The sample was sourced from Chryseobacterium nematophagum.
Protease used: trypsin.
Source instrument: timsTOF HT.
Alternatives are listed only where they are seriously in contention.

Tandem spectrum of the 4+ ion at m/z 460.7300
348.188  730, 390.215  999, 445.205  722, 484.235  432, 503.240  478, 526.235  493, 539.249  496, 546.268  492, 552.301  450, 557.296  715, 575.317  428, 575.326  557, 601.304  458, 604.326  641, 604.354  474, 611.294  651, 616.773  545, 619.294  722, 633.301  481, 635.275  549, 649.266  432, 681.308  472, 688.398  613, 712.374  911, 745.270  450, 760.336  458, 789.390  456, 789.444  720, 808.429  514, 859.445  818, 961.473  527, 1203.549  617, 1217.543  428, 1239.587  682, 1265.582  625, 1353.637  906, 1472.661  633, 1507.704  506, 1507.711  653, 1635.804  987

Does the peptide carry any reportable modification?
No modification to report.

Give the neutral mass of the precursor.
It comes to 1838.891 Da, via (m/z − 1.00728) × 4.

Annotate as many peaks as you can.
348.188 [y4], 575.317 [y6], 712.374 [y7], 859.445 [y8], 1239.587 [y11], 1353.637 [y12], 484.235 [y13³⁺], 1507.704 [y14], 503.240 [y14³⁺], 1635.804 [y15], 390.215 [b4], 601.304 [b6], 1265.582 [b11], 633.301 [b11²⁺], 445.205 [y5-NH3], 611.294 [y11-H2O²⁺]

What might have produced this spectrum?
GFKGPNENHFHINGGSK (prob. 0.99)

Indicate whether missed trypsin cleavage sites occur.
Cleavage was missed after K3, for a total of 1.